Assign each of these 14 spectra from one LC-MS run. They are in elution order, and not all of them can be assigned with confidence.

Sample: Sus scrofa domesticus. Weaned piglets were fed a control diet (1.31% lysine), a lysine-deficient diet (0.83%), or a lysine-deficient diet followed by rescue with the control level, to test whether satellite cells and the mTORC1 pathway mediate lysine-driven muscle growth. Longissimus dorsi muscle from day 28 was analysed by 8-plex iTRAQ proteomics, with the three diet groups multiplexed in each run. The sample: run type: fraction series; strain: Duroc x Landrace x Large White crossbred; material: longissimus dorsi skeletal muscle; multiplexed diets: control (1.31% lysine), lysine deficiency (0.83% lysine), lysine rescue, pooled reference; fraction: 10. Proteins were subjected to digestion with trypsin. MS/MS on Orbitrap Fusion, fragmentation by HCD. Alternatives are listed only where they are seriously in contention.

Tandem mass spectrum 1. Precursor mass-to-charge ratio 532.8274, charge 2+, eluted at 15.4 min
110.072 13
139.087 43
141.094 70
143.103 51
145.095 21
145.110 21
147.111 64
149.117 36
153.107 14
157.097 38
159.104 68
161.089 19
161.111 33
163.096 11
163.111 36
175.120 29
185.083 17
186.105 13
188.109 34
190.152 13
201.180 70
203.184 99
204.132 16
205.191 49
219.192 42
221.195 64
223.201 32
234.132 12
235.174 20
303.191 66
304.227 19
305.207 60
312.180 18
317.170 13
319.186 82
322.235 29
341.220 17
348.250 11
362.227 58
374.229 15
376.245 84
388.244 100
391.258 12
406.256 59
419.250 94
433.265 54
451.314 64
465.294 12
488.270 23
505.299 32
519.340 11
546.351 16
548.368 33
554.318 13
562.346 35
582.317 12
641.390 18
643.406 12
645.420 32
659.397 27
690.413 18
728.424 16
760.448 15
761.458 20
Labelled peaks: nothing assigned
Peptide: no reliable match

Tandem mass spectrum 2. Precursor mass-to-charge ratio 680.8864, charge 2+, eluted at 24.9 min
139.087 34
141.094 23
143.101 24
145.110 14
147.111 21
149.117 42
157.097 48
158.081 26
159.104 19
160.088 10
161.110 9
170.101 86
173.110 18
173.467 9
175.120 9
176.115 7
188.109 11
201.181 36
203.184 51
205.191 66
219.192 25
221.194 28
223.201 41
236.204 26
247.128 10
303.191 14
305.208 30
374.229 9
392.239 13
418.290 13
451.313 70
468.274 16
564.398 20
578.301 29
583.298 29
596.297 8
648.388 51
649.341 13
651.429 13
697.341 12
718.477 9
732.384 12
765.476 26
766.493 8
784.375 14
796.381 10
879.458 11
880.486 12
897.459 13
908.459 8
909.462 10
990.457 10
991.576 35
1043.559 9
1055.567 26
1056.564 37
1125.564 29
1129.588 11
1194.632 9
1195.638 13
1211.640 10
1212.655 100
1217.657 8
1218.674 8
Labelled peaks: nothing assigned
Peptide: unassigned

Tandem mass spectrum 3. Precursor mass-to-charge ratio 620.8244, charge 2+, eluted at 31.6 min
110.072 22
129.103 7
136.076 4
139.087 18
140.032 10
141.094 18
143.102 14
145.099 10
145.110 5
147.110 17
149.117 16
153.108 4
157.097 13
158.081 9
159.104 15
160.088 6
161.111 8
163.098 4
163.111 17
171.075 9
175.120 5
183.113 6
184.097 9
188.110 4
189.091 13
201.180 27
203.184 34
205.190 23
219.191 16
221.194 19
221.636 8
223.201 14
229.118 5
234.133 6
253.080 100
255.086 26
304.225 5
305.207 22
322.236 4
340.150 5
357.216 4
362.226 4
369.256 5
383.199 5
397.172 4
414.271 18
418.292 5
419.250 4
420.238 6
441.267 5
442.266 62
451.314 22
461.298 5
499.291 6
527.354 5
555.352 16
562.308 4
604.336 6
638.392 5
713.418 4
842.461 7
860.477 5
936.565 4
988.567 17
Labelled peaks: nothing assigned
Peptide: no reliable match

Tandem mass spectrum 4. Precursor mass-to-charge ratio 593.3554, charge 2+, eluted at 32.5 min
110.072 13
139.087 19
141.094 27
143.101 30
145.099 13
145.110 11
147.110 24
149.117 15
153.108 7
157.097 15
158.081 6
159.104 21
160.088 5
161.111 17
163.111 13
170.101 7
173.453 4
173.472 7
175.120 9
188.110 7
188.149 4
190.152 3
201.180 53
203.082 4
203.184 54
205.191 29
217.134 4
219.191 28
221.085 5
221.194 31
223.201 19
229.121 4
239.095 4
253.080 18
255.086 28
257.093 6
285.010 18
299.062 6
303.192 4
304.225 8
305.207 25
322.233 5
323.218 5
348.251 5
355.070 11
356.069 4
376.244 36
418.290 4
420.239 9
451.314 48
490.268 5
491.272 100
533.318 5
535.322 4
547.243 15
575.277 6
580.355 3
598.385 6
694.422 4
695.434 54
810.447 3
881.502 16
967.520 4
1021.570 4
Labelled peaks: nothing assigned
Peptide: no confident match

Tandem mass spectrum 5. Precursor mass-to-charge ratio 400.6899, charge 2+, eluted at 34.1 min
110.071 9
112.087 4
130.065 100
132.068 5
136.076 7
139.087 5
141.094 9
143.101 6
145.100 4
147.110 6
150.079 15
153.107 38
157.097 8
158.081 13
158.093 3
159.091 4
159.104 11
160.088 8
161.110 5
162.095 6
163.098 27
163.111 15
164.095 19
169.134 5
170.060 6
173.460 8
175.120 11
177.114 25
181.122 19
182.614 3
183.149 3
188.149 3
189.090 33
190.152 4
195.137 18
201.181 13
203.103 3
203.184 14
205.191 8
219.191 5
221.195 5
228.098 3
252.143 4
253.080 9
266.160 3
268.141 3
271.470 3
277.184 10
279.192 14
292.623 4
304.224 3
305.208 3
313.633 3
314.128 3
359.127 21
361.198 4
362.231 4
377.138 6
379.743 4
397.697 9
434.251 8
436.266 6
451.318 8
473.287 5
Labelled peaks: nothing assigned
Peptide: none found

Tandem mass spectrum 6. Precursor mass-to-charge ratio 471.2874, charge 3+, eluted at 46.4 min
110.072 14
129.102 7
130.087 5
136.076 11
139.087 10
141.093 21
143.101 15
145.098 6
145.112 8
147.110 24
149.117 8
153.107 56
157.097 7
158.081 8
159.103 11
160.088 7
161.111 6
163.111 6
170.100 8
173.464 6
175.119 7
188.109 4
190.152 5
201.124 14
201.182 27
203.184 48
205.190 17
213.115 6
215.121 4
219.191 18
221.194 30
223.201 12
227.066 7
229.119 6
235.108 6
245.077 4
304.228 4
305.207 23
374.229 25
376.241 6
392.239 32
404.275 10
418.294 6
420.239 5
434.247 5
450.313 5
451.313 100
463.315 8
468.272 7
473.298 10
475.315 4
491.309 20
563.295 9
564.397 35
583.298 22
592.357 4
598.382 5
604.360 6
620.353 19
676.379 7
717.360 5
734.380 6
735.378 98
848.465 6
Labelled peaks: y1 +K[iTRAQ8plex] 451.313 | y2 +I 564.397 | b1 +[iTRAQ8plex]-E 434.247 | b3 +VS 620.353 | b4 +D 735.378 | b5 +L 848.465 | b4-H2O 717.360 | a3 592.357
Peptide: [iTRAQ8plex]-EVSDLIK[iTRAQ8plex]
Chance of being right: 65%

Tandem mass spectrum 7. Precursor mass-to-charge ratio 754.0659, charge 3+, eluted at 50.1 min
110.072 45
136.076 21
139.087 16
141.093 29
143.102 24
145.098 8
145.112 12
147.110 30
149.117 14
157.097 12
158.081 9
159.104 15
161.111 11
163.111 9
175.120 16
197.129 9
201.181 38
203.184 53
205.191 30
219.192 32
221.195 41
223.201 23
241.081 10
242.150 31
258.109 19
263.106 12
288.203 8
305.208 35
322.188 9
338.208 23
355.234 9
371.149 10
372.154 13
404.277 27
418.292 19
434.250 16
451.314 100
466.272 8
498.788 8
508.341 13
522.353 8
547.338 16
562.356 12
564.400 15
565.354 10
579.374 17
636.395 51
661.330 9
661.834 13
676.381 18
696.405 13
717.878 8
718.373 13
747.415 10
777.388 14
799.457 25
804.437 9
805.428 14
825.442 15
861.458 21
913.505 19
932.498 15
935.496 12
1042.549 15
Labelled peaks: nothing assigned
Peptide: not identified
Seems to contain ions of: [iTRAQ8plex]-LEEAGGATSAQIEMNK[iTRAQ8plex], 3+, precursor 753.07. Ions: b2 547.338 | b3 676.381 | y3 696.405 | b4 747.415 | b5 804.437 | y4 825.442 | b6 861.458 | b7 932.498

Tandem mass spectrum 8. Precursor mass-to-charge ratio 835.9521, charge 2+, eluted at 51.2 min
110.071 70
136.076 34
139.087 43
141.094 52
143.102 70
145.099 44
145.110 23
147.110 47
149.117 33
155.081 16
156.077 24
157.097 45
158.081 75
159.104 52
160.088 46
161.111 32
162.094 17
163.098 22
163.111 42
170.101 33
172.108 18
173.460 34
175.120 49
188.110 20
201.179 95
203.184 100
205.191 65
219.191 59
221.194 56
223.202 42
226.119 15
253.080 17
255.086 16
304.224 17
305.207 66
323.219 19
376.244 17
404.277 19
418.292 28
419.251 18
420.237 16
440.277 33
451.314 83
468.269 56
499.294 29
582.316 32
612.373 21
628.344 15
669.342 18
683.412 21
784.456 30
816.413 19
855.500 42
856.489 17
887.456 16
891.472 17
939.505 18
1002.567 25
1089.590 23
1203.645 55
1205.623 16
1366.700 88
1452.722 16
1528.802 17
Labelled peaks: y1 +K[iTRAQ8plex] 451.314 | y6 1002.567 | y7 +S 1089.590 | y8 +N 1203.645 | b1 +[iTRAQ8plex]-Y 468.269 | b2 +N 582.316 | b3 +S 669.342 | a1 440.277 | immonium Y 136.076
Peptide: [iTRAQ8plex]-YNSYSVMAK[iTRAQ8plex]
Chance of being right: 35%

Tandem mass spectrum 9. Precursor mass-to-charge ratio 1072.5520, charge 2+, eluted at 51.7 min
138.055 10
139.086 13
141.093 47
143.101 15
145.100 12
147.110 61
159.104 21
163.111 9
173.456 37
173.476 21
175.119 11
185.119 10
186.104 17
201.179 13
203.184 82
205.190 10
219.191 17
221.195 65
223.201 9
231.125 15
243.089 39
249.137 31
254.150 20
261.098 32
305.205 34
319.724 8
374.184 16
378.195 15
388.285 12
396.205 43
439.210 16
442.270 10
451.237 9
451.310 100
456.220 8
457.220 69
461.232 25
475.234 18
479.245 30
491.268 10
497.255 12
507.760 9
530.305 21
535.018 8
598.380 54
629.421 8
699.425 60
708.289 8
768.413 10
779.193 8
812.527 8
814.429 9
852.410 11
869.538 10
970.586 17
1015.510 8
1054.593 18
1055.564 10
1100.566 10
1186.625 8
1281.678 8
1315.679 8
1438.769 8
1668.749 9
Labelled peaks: nothing assigned
Peptide: unassigned

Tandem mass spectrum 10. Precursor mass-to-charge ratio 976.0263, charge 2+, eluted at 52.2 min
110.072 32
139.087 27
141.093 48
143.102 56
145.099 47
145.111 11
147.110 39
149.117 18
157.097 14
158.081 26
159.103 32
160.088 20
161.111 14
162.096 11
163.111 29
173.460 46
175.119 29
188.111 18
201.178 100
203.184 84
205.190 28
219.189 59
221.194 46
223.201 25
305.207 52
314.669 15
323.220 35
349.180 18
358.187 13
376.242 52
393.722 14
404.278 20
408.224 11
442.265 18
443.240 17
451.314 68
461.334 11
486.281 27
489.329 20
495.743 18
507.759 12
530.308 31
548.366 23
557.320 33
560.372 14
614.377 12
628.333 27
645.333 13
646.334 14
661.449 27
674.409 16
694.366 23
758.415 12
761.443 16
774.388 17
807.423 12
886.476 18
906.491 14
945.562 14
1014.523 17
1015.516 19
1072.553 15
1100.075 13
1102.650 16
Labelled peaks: nothing assigned
Peptide: no peptide assigned

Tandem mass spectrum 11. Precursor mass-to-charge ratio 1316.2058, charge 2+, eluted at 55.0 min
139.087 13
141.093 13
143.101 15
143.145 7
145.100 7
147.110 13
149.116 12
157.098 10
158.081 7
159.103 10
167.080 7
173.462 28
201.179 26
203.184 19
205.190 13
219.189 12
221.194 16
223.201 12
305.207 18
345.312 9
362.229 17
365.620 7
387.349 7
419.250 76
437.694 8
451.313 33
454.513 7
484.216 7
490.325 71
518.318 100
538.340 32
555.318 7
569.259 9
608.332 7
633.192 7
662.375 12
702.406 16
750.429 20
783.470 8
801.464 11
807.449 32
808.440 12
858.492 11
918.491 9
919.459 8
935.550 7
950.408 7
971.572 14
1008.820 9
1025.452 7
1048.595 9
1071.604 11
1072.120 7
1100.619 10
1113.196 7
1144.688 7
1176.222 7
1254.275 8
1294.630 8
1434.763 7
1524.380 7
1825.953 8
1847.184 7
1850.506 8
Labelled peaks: y1 +K[iTRAQ8plex] 451.313 | y2 +S 538.340 | y4 +PD 750.429 | y5 +G 807.449 | y7 +LQ 1048.595 | b1 +[iTRAQ8plex]-G 362.229 | b2 +G 419.250 | b3 +V 518.318 | b5 +PS 702.406 | b6 +V 801.464 | b7 +G 858.492 | b8 +L 971.572 | b9 +E 1100.619 | y6-NH3 918.491 | b6-H2O 783.470 | a3 490.325 | cleaved tag 305.207
Peptide: [iTRAQ8plex]-GGVPSVGLEGPDVDLQGPDSK[iTRAQ8plex]
Chance of being right: 99%

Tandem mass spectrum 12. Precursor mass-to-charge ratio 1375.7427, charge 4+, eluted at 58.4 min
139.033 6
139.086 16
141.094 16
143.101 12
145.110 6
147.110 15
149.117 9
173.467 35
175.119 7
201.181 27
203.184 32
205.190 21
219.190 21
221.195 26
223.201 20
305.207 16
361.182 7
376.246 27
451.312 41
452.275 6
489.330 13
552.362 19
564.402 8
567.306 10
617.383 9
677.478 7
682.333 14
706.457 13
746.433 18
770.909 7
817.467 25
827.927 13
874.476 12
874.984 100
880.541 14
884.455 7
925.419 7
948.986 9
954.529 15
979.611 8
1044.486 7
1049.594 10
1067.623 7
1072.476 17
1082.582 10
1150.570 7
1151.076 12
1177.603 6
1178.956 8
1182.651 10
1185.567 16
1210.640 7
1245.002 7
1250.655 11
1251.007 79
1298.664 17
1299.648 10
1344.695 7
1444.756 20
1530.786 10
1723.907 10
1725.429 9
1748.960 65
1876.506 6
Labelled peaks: nothing assigned
Peptide: not identified

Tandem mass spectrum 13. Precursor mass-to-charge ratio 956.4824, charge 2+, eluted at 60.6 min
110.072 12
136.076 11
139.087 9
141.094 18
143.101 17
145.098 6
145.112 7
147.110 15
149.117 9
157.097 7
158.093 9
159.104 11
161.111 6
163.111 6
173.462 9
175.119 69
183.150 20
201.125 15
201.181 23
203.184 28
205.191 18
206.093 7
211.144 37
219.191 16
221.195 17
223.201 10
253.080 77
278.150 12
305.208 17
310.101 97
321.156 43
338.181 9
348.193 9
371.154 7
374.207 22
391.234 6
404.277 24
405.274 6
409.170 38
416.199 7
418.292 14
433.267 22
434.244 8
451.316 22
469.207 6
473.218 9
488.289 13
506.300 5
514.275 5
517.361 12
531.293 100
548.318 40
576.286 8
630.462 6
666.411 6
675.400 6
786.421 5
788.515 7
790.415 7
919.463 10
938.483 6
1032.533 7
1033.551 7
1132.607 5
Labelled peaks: nothing assigned
Peptide: none found

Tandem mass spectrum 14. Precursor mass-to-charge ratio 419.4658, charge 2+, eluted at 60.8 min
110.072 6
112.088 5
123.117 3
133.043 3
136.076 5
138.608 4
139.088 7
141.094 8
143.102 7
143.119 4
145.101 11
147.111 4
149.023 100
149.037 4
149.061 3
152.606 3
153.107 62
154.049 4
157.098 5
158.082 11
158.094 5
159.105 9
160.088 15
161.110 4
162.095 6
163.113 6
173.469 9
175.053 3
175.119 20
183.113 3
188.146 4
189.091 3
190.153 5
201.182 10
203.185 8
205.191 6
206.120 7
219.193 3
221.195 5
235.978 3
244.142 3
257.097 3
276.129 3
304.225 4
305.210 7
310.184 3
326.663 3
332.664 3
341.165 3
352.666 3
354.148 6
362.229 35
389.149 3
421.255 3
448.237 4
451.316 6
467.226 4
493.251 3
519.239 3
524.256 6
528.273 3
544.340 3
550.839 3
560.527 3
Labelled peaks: nothing assigned
Peptide: not identified